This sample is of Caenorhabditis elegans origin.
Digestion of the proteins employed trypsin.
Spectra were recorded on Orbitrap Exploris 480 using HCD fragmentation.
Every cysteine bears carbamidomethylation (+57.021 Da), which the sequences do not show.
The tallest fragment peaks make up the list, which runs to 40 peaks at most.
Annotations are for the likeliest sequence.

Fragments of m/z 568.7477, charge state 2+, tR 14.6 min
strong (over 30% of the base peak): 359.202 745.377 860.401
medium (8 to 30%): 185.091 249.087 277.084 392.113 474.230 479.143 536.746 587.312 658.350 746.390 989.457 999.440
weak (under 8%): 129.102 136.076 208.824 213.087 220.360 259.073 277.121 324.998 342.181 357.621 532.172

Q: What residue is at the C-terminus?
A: R, arginine.

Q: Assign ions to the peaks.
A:
  359.202 y3 +PSR
  474.230 y4 +D
  587.312 y5 +I
  658.350 y6 +A
  745.377 y7 +S
  860.401 y8 +D
  989.457 y9 +E
  277.084 b2 +M[Oxidation]E
  392.113 b3 +D
  479.143 b4 +S
  342.181 y3-17
  213.087 b2-64
  259.073 b2-18
  532.172 b5-18
  249.087 a2
  536.746 prec-64^2
  185.091 internal PS

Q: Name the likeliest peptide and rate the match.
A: M[Oxidation]EDSAIDPSR
Confidence: secure, 99%